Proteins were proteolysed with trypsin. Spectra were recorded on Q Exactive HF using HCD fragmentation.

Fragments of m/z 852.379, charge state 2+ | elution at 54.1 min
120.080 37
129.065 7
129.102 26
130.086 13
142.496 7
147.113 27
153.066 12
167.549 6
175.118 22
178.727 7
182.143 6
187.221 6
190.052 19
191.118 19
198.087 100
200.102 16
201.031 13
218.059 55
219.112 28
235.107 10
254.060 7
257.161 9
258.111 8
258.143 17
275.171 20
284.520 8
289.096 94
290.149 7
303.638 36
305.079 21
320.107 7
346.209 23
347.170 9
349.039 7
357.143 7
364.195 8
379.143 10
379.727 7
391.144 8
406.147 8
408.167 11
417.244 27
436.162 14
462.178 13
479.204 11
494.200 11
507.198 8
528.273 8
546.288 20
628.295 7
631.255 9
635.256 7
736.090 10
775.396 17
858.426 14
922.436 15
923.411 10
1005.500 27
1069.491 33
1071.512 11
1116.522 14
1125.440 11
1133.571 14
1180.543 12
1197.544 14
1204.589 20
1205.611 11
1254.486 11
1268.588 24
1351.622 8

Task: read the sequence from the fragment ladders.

The precursor appears at m/z 852.379 with charge 2+; its neutral mass is 1702.743 Da.

For the y series, read from the C-terminus and start from water plus a proton (19.018):
y1 147.113: +128.095 = K
y2 275.171: +128.058 = Q
y3 346.209: +71.038 = A
y4 417.244: +71.035 = A
y5 546.288: +129.044 = E
y7 775.396: +229.108 = a gap that fits Q + T (order open)
y8 922.436: +147.040 = M(+15.99)
y9 1069.491: +147.055 = F
y10 1197.544: +128.053 = Q
y11 1268.588: +71.044 = A
Spacing between the final y ion and MH+: 435.16 = an unread stretch

Stepping through the b ions from the N-terminus, beginning from a proton (1.007):
b2 218.059: +217.052 = a gap that fits C(+57.02) + G (order open)
b3 289.096: +71.037 = A
b4 436.162: +147.066 = F
b5 507.198: +71.036 = A
b6 635.256: +128.058 = Q

Reading, N- to C-terminus: (217.052 Da)AFAQFM(ox)(229.108 Da)EAAQK (unresolved stretches are given as masses).

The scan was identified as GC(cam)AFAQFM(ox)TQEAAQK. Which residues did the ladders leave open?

GC(cam) weighs 217.052, for the gap of 217.052.
TQ weighs 229.106, for the gap of 229.108.
The peptide's calculated mass is 1702.744 Da.

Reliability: 99%
Assignments: 289.096 = b3, 218.059 = b2, 120.080 = F immonium, 1069.491 = y9, 219.112 = int(AF), 1005.500 = y9-CH4SO, 147.113 = y1, 417.244 = y4, 129.102 = y1-H2O, 1268.588 = y11, 346.209 = y3, 546.288 = y5, 275.171 = y2, 1204.589 = y11-CH4SO, 191.118 = int(AF-CO), 775.396 = y7, 258.143 = y2-NH3, 200.102 = int(AQ), 922.436 = y8, 1197.544 = y10, 436.162 = b4, 858.426 = y8-CH4SO, 130.086 = y1-NH3, 1180.543 = y10-NH3, 479.204 = a5, 408.167 = a4, 379.143 = int(C(cam)AF), 257.161 = y2-H2O, 347.170 = int(FAQ), 528.273 = y5-H2O, 507.198 = b5, 290.149 = int(AFA), 635.256 = b6